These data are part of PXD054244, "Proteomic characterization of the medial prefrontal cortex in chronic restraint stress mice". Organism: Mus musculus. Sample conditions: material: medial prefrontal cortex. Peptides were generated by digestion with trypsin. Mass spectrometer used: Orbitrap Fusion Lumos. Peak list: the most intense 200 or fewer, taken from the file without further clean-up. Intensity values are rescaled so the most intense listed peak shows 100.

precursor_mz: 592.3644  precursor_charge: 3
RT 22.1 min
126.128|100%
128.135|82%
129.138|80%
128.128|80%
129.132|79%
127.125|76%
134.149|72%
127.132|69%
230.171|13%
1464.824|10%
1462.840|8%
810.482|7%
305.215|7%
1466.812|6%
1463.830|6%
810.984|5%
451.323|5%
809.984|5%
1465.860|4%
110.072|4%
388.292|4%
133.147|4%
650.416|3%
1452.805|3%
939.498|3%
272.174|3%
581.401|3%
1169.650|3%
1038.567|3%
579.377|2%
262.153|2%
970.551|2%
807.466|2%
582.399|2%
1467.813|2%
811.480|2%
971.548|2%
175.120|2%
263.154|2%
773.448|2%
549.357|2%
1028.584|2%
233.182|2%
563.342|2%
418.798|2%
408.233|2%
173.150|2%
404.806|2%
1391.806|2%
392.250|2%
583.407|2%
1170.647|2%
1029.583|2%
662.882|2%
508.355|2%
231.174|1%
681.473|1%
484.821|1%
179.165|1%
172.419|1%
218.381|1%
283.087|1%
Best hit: [TMTpro]-K[TMTpro]VC[Carbamidomethyl]EAQK[TMTpro] [99%]
Mods: a TMTpro tag on the N-terminus, a TMTpro tag on K1, carbamidomethylation on C3 and a TMTpro tag on K7; Mass error: +6.8 ppm; Matched intensity: 83%; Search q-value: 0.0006; Source protein: E3 SUMO-protein ligase RanBP2 (Ranbp2, Q9ERU9); Location: 2594-2600; Species: Mus musculus
Ion assignments:
* 126.128 = reporter
* 127.125 = reporter
* 127.132 = reporter
* 128.128 = reporter
* 128.135 = reporter
* 129.132 = reporter
* 129.138 = reporter
* 133.147 = reporter
* 134.149 = reporter
* 305.215 = tag ion
* 418.798 = b(2)(2+)
* 451.323 = y(1)
* 563.342 = b(4)(2+)
* 579.377 = y(2)
* 650.416 = y(3)
* 662.882 = b(6)(2+)
* 939.498 = y(5)
* 1038.567 = y(6)